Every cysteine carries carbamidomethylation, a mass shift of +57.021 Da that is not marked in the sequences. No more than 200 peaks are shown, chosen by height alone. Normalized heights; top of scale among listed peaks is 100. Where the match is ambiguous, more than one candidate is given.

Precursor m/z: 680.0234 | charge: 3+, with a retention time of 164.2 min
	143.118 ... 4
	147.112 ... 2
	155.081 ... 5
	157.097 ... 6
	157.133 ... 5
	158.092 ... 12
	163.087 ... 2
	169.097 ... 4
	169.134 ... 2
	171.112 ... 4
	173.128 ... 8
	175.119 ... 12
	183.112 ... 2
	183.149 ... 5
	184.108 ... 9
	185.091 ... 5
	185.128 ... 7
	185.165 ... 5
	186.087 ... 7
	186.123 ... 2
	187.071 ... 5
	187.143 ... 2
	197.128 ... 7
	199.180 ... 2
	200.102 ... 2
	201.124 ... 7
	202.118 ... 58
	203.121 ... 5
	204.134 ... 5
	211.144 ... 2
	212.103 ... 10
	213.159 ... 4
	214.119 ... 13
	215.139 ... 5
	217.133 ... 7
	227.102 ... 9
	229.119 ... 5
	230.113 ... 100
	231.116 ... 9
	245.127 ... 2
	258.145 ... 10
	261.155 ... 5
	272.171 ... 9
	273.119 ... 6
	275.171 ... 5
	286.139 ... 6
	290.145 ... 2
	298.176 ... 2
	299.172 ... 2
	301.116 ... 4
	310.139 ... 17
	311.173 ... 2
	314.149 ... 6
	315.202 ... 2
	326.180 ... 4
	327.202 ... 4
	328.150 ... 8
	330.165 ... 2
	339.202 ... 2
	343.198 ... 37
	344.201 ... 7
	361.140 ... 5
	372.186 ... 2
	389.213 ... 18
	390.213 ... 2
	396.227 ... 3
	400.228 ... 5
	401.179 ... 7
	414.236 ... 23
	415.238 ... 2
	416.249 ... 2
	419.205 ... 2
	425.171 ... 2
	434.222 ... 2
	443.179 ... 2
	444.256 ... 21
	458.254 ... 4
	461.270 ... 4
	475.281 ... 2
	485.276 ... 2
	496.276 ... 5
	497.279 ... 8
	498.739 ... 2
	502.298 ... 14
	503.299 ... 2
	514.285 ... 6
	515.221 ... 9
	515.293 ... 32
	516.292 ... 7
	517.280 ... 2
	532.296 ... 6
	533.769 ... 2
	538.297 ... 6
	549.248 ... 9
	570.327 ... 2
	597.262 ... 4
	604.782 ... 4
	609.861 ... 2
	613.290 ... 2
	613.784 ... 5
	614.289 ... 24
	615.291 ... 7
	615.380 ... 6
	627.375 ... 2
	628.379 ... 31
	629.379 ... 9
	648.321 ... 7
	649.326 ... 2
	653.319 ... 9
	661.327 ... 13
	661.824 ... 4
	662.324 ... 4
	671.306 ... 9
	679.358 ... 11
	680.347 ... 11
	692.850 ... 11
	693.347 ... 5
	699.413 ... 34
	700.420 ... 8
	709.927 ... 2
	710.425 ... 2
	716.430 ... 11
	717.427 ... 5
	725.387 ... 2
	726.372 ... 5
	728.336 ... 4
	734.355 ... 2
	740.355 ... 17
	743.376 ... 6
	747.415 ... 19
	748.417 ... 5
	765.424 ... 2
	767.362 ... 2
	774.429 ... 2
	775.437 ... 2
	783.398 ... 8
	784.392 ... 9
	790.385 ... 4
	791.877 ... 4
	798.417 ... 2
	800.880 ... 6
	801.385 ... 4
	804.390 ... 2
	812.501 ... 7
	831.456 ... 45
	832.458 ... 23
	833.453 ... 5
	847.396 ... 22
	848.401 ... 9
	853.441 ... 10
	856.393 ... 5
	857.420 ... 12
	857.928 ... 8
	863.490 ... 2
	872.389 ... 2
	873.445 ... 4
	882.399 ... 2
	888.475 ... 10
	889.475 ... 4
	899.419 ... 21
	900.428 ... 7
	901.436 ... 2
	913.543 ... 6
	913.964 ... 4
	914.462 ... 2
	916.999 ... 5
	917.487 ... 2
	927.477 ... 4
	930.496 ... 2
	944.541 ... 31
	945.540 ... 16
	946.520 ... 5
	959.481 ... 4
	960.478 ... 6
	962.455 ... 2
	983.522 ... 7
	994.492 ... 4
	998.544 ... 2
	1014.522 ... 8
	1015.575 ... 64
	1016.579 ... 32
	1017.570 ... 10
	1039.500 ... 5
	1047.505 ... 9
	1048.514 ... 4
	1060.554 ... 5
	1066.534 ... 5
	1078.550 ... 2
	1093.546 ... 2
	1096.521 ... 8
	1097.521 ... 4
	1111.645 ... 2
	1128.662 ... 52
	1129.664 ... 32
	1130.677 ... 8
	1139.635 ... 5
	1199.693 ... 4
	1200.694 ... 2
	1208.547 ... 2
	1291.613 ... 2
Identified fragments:
y1 +R	175.119
y2 +P	272.171
y3 +M(ox)	419.205
y4 +I	532.296
y5 +E	661.327
y6 +E	790.385
y7 +G	847.396
y8 +I	960.478
y9 +S	1047.505
y11 +PF	1291.613
b2 +IT	215.139
b7	747.415
b9^2+ +PF	496.276
b10 +S	1078.550
y1-NH3	158.092
y7-CH4SO	783.398
y9-CH4SO	983.522
b2-H2O	197.128
b10-H2O	1060.554
a2	187.143
b7 13C	748.417
y7 13C	848.401
y9 13C	1048.514
Match: ITHGPLQPFSIGEEIM(ox)PR [0.90]
Modified residues: oxidation on M16
Formula: C91H144N24O27S
Monoisotopic mass: 2037.0353 Da
Explained intensity: 11%
Bonds covered: 11 of 17
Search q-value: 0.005
Observed mass: 2037.048 Da
Probable co-eluting peptide: FQQLVEAGAGGELSDYSLR [z=3] - b4 517.280, y4 538.297, y6 740.355, y7 853.441, b8 873.445, y9 1039.500, y10 1096.521

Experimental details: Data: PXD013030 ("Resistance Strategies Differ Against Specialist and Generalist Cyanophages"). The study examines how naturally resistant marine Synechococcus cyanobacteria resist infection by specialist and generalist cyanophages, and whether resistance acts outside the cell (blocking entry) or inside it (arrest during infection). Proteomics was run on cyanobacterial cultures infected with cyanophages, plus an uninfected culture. The sample: organism: Synechococcus; treatment: cyanophage infection. The protease here was trypsin. These are HCD spectra acquired on Q Exactive.